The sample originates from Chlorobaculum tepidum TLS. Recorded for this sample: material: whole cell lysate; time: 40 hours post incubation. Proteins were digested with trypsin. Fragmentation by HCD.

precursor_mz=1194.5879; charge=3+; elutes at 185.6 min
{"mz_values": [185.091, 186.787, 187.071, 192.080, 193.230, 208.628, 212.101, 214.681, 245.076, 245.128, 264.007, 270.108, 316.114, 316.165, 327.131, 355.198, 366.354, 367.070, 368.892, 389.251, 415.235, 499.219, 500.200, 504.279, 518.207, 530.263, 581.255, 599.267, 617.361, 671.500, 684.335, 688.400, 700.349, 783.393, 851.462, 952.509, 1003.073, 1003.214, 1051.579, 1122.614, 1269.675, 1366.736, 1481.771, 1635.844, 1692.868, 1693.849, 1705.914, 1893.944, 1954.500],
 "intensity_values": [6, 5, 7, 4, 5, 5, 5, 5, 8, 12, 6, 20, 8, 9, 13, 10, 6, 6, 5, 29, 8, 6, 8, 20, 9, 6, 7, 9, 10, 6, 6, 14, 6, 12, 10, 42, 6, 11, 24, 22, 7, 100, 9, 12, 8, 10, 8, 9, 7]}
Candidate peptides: {"TTADEVLAMNPDGIFLSNGPGDPFAVTYAIDTIR": "probable, 90%"}
Modified residues: none; Theoretical neutral mass: 3580.7396 Da; Mass error: +0.6 ppm; Share of listed intensity explained: 78%; Backbone bonds with an ion: 15 of 33; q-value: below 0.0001; Protein: Carbamoyl phosphate synthase small chain (carA, Q8KGA2); Neutral mass: 3580.742 Da
Fragment matches:
389.251 → y(3)
504.279 → y(4)
617.361 → y(5)
688.400 → y(6)
851.462 → y(7)
952.509 → y(8)
1051.579 → y(9)
1122.614 → y(10)
1269.675 → y(11)
1366.736 → y(12)
1481.771 → y(13)
1635.844 → y(15)
1692.868 → y(16)
1893.944 → y(18)
518.207 → b(5)
185.091 → b(2)-H2O
500.200 → b(5)-H2O
599.267 → b(6)-H2O
783.393 → b(8)-H2O
187.071 → internal AD
212.101 → internal NP
245.076 → internal DE
245.128 → internal PF
270.108 → internal PDG
316.114 → internal ADE
316.165 → internal PFA
327.131 → internal NPD
415.235 → internal VLAM
530.263 → internal PDGIF